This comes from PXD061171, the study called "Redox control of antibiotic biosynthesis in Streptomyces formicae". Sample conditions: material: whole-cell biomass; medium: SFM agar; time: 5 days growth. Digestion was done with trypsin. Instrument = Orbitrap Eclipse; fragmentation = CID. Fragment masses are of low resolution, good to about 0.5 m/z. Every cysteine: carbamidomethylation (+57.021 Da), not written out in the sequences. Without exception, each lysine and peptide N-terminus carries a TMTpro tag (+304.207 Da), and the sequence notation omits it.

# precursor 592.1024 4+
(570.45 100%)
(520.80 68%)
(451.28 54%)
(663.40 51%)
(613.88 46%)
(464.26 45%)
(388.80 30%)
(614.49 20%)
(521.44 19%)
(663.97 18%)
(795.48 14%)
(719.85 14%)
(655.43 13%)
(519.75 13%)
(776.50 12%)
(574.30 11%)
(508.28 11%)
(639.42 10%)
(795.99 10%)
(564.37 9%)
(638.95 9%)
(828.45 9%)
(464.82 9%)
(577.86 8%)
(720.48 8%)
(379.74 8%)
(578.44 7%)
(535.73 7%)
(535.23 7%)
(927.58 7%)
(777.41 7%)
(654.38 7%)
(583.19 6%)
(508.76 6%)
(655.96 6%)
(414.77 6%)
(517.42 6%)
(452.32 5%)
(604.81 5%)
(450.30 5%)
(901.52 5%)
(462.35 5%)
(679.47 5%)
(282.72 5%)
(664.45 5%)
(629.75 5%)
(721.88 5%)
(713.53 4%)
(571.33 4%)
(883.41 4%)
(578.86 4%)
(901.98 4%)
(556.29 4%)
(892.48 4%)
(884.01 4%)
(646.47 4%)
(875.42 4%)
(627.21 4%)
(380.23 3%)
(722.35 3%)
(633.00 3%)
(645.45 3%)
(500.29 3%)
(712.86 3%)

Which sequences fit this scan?
1. VLPVDVLVSTDFPDLK, probability 99%

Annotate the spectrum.
- 388.80: y4++
- 451.28: y1
- 452.32: y1 13C
- 464.26: b6++
- 517.42: b2
- 519.75: y6++
- 520.80: b7++
- 564.37: y2
- 570.45: b8++
- 613.88: y8++ or b9++
- 655.43: b10-H2O++
- 663.40: y9++
- 679.47: y3
- 713.53: b4
- 719.85: y10++
- 721.88: b11++
- 776.50: y4
- 777.41: y4 13C
- 795.48: b12++
- 828.45: b5
- 927.58: b6